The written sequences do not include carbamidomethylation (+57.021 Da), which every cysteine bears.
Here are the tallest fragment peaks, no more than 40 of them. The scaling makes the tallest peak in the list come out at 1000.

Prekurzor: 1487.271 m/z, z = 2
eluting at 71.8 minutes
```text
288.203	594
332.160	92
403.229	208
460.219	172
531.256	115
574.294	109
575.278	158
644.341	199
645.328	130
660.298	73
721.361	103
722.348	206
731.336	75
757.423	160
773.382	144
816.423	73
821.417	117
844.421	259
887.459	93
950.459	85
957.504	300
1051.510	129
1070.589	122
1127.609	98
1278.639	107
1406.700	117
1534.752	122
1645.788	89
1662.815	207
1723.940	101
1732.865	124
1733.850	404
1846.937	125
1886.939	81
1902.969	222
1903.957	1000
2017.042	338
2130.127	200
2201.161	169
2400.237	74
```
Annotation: 288.203 = y2+ | 332.160 = int. PYA | 403.229 = y3+ | 460.219 = int. PYAQ | 531.256 = int. PYAQA | 574.294 = b5+ | 575.278 = y5+ | 644.341 = int. PYAQAL | 645.328 = b6+ | 722.348 = y6+ | 773.382 = b7+ | 816.423 = a8+ | 821.417 = y7+ | 844.421 = b8+ | 950.459 = y8+ | 957.504 = b9+ | 1051.510 = y9+ | 1070.589 = b10+ | 1127.609 = b11+ | 1278.639 = y11+ | 1406.700 = y12+ | 1534.752 = y13+ | 1645.788 = y14-NH3+ | 1662.815 = y14+ | 1733.850 = y15+ | 1846.937 = y16+ | 1886.939 = y17-NH3+ | 1903.957 = y17+ | 2017.042 = y18+ | 2130.127 = y19+ | 2201.161 = y20+ | 2400.237 = y22+
Likeliest peptide: IAEPYAQALIGLAQQQNLTEVFGDN[+0.9840]LR
Est. probability: 99%
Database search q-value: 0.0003 | Protein match: ATP synthase subunit delta (atpH, P27180) | Observed mass: 2972.527 Da | Residues the ladder does not order: I1-Y5, N17-L18, G23-D24, L26-R27

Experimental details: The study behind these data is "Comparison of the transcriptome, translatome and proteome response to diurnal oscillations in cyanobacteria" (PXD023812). Taxon: Synechocystis sp. PCC 6803 substr. GT-I. The sample: strain: PCC 6803 substrain GT-I; material: cells; medium: BG-11; setting: turbidostat photobioreactor, artificial day-night light regime, 7% CO2. Protease for the digest: trypsin. Note that the data were acquired on Q Exactive HF with HCD fragmentation.